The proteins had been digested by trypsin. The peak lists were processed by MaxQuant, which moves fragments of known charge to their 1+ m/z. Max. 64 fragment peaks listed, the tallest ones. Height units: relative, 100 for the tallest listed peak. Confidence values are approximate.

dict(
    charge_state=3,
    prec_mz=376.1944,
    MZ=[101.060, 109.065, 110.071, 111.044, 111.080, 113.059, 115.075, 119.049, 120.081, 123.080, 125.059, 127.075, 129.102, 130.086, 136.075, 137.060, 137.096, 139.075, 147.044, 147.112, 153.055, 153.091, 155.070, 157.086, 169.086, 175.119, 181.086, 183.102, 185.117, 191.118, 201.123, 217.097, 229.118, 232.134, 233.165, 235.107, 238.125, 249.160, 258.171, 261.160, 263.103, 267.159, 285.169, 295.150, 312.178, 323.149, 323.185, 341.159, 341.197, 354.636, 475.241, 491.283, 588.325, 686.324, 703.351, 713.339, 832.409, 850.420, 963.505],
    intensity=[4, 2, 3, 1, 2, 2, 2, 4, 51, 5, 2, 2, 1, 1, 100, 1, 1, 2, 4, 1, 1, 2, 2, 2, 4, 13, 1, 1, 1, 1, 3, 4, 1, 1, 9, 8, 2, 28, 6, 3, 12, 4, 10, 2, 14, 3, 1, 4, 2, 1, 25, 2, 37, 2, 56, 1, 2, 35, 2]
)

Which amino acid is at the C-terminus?
That is arginine (R).

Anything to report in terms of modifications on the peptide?
None to report.

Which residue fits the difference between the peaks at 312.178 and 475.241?
A difference of 163.063 is observed; it matches tyrosine (Y), residue mass 163.063.

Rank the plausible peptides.
YIFDLYHR [0.99]

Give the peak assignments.
imm(Y) at 136.075; y_5+ at 703.351; imm(F) at 120.081; y_4+ at 588.325; y_6+ at 850.420; a_2+ at 249.160; y_3+ at 475.241; y_2+ at 312.178; y_1+ at 175.119; FD internal at 263.103; IF-CO internal at 233.165; FD-CO internal at 235.107; DL-CO internal at 201.123; imm(H) at 110.071; IF internal at 261.160; y_2-NH3+ at 295.150; y_7+ at 963.505; y_6-H2O+ at 832.409; y_5-NH3+ at 686.324; y_3++ at 238.125; DL internal at 229.118

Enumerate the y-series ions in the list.
y1, y2, y3, y4, y5, y6 and y7.

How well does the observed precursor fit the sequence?
Theoretical m/z = 376.1942, thus error = +0.6 ppm.